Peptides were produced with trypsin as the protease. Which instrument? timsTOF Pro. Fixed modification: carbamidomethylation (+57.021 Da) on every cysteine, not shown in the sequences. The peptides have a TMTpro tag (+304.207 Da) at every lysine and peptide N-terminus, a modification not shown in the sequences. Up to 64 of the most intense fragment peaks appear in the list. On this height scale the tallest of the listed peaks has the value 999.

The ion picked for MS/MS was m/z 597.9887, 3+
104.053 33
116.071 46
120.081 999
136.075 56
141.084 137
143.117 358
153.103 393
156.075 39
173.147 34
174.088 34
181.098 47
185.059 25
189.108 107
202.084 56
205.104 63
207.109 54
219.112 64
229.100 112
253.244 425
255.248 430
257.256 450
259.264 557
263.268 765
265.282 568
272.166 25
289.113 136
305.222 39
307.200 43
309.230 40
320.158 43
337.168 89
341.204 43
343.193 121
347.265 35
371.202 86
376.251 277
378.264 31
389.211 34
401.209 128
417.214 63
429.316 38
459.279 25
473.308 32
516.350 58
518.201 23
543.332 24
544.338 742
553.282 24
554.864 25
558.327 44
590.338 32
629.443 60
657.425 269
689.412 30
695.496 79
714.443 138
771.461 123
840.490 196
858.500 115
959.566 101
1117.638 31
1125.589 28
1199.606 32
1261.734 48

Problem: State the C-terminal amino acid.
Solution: Leucine or isoleucine, symbol L/I.

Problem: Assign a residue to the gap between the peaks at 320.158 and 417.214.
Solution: Between the peaks lies a gap of 97.056, matching proline (P), for which the residue mass is 97.053.

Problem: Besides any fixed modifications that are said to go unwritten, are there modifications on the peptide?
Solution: No, none.

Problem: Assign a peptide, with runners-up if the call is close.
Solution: APALGGSFAGIEPMGL
Certainty: 99%

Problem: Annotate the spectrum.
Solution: imm(M) at 104.053, imm(F) at 120.081, y3 at 320.158, b1 at 376.251, y4 at 417.214, b2 at 473.308, a3 at 516.350, b3 at 544.338, b4 at 657.425, b5 at 714.443, b6 at 771.461, b7-H2O at 840.490, b7 at 858.500

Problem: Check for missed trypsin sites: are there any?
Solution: No, none.